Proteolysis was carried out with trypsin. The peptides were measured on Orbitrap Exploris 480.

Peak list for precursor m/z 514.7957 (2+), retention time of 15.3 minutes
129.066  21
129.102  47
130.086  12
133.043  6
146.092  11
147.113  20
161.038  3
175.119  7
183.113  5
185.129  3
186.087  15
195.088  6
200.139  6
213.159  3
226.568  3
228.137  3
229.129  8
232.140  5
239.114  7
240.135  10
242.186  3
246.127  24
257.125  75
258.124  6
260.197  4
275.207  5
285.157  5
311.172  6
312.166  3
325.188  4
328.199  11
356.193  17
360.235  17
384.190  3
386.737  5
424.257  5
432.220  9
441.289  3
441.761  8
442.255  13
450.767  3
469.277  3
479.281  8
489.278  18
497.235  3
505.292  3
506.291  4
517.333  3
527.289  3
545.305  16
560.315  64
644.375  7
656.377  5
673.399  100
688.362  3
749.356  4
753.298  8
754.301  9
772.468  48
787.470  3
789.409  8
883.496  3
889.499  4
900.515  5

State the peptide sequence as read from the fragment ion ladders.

Precursor m/z = 514.7957, charge = 2+, neutral mass = 1027.577 Da.

y series, reading in from the C-terminus, initial value water plus a proton (19.018):
y1 147.113: +128.095 = K
y3 360.235: +213.122 = a gap that could be G + R, or N + V
y4 489.278: +129.043 = E
y5 560.315: +71.037 = A
y6 673.399: +113.084 = L/I
y7 772.468: +99.069 = V
From the final y ion to the whole peptide (MH+): 256.12 = maybe Q + Q

b series read N-terminus first; origin at a proton (1.007):
b 129.066: +128.059 = a gap that could be Q, or A + G
b 257.125: +128.059 = Q
b 356.193: +99.068 = V
b 469.277: +113.084 = L/I

Together the steps give [128.059 Da]QVLAE[213.122 Da]K, with each open stretch written as its mass. I and L are not distinguished.

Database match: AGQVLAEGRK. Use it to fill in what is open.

AG weighs 128.059, for the gap of 128.059.
GR weighs 213.123, for the gap of 213.122.
Total: 1027.577 Da calculated, 1027.577 Da from the precursor.

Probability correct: 99%
Annotation: 147.113 -> y1, 360.235 -> y3, 489.278 -> y4, 560.315 -> y5, 673.399 -> y6, 772.468 -> y7, 386.737 -> y7^2, 450.767 -> y8^2, 479.281 -> y9^2, 129.066 -> b2, 257.125 -> b3, 356.193 -> b4, 469.277 -> b5, 129.102 -> y1-18, 130.086 -> y1-17, 656.377 -> y6-17, 328.199 -> y6-18^2, 883.496 -> y8-17, 441.761 -> y8-18^2, 442.255 -> y8-17^2, 239.114 -> b3-18, 229.129 -> a3, 185.129 -> int(LA), 186.087 -> int(GQ), 213.159 -> int(VL), 285.157 -> int(GQV)